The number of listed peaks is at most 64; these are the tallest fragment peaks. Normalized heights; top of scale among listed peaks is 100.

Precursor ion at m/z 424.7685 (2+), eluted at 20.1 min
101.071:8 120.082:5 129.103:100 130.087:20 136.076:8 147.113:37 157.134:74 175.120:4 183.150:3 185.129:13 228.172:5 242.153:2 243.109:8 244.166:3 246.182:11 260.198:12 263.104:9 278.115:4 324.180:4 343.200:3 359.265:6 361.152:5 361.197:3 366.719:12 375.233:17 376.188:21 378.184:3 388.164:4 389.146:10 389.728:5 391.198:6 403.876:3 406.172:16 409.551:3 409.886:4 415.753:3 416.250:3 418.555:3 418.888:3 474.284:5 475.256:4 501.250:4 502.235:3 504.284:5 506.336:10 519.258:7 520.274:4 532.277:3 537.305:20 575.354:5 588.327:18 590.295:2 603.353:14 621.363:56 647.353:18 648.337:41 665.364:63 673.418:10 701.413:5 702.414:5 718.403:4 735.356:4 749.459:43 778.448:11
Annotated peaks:
y1	147.113
y2	246.182
b3	391.198
b4	504.284
b5	603.353
y1-H2O	129.103
y1-NH3	130.087
y2-H2O	228.172
a5	575.354
p-NH3²⁺	416.250
immonium Y	136.076
Peptide call: LNYIVVK
ID confidence: 0.30
Other contenders: VKYTLPK (0.15); KVYTLPK (0.05)
Observed mass: 847.522 Da
Apparently also in the isolation window: ALQNYLK, charge 2, m/z 425.25; its peaks: b2 185.129, y2 260.198, y4 537.305, b5 590.295, y5 665.364, y6 778.448

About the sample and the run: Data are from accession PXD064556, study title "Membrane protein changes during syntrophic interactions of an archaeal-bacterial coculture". Species in the dataset: Nitratidesulfovibrio vulgaris str. Hildenborough and Methanococcus maripaludis S2. Experimental condition: material: whole cells; medium: CCMA medium, anaerobic, 37 °C; time: stationary phase. Enzyme: trypsin. Spectra from Orbitrap Exploris 480, fragmentation method HCD.